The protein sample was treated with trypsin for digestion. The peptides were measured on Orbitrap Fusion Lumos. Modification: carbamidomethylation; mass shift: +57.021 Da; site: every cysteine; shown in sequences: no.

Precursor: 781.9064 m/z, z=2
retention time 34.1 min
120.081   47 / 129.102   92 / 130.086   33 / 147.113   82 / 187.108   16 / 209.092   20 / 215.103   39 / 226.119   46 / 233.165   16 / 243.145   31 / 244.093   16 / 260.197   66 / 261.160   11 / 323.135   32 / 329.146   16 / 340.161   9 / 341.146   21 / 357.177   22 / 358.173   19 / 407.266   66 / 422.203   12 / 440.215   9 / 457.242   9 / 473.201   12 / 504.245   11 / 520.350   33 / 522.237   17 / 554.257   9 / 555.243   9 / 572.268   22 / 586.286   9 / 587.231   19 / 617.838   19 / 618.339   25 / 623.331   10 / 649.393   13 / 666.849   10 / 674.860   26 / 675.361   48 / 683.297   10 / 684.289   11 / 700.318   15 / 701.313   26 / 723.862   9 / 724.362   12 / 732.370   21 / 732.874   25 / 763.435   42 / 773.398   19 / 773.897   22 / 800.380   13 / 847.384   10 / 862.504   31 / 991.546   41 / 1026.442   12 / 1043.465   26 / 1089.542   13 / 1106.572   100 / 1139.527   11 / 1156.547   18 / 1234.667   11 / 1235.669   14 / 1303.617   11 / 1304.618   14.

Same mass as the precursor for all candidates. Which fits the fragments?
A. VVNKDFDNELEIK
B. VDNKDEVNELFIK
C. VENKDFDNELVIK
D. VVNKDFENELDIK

B

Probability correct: 99%
Fragment annotation: 1106.572 (y9), 129.102 (y1-H2O), 147.113 (y1), 260.197 (y2), 407.266 (y3), 120.081 (Imm-F), 763.435 (y6), 991.546 (y8), 215.103 (b2), 130.086 (y1-NH3), 520.350 (y4), 243.145 (internal-NK), 862.504 (y7), 1043.465 (b9), 674.860 (y11++), 701.313 (b6), 618.339 (y10++ iso1), 732.874 (y12++ iso1), 572.268 (b5), 357.177 (internal-NEL), 773.897 (prec-NH3++ iso1), 732.370 (y12++), 773.398 (prec-NH3++), 617.838 (y10++), 358.173 (internal-DNK), 1156.547 (b10), 522.237 (b9++), 187.108 (a2), 329.146 (b3), 244.093 (internal-NE), 233.165 (internal-LF-CO), 1235.669 (y10 iso1), 1304.618 (b11 iso1), 800.380 (b7), 649.393 (y5), 1089.542 (y9-NH3), 473.201 (internal-DNKD), 1026.442 (b9-NH3), 724.362 (y12-NH3++ iso1), 1303.617 (b11), 1234.667 (y10), 1139.527 (b10-NH3), 684.289 (b6-NH3), 504.245 (internal-NELF), 261.160 (internal-LF), 683.297 (b6-H2O), 440.215 (b4-NH3), 457.242 (b4), 554.257 (b5-H2O), 723.862 (y12-NH3++), 555.243 (b5-NH3)